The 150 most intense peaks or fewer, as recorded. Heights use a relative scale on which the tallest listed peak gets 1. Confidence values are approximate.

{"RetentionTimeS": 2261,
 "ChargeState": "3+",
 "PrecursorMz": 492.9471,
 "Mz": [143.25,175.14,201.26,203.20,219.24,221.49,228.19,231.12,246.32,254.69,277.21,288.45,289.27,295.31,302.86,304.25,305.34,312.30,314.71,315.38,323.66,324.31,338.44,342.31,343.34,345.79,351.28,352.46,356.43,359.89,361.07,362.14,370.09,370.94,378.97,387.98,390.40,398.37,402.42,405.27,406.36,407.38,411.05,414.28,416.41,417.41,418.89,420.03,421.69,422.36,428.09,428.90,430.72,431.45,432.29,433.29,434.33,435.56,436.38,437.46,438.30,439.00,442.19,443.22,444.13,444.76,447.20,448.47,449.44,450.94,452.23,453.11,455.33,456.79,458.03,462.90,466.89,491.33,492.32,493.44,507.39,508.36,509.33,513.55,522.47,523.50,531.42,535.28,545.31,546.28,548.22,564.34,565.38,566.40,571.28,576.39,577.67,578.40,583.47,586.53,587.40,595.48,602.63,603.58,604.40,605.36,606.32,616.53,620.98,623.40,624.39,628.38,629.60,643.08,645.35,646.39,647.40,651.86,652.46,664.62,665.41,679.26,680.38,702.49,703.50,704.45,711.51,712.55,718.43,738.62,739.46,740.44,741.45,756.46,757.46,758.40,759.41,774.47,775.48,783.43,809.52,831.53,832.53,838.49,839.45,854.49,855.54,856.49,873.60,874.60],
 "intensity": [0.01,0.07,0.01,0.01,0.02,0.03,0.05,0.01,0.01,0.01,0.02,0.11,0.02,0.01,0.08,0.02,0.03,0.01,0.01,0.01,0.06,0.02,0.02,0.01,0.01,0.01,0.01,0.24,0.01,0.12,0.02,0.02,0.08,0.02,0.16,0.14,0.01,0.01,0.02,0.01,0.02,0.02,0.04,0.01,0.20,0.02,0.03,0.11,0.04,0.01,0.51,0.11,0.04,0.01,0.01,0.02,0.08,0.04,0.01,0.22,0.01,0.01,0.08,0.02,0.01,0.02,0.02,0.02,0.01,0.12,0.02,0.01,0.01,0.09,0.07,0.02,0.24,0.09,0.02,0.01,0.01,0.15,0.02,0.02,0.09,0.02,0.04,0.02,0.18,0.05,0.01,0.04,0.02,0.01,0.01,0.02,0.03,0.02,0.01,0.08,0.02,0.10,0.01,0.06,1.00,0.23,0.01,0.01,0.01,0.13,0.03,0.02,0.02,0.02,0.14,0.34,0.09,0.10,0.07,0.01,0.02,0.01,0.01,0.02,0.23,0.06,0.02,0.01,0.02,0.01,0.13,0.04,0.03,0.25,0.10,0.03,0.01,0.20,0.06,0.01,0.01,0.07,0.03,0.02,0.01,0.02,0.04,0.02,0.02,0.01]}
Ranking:
1. [iTRAQ8plex]-EGIVQTEQIR: 99%
PTMs: an iTRAQ 8-plex tag on the N-terminus; Formula: C56[13C]7H109N18[15N]O21; Calculated monoisotopic mass: 1475.8251 Da; Mass error: -3.8 ppm; Share of listed intensity explained: 53%; Backbone bonds with an ion: 8 of 9; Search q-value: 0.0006; Precursor neutral mass: 1475.819 Da; Stretches of unproven order: G2-I3
Interpreted peaks:
  175.14 y1
  352.46 b4++
  387.98 y6++
  406.36 a1
  416.41 y3 or b5++
  434.33 b1
  437.46 y7++
  466.89 b6++
  522.47 y9++ or b7-H2O++
  531.42 b7++
  545.31 y4
  546.28 y4 M+1
  576.39 a3
  586.53 b8-H2O++ or b3-H2O
  595.48 b8++
  604.40 b3
  605.36 b3 M+1
  646.39 y5
  647.40 y5 M+1
  651.86 b9++
  703.50 b4
  704.45 b4 M+1
  756.46 y6-H2O
  757.46 y6-H2O M+1
  774.47 y6
  775.48 y6 M+1
  831.53 b5
  832.53 b5 M+1
  855.54 y7-H2O
  856.49 y7-H2O M+1
  873.60 y7
  874.60 y7 M+1

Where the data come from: Sample: Rattus rattus. Conditions of this sample: material: INS-1E insulinoma cells; strain: INS-1E. The proteins were cleaved with trypsin. How were the spectra acquired? On LTQ Orbitrap Velos, using CID. MS2 resolution: low (0.5 m/z tolerance).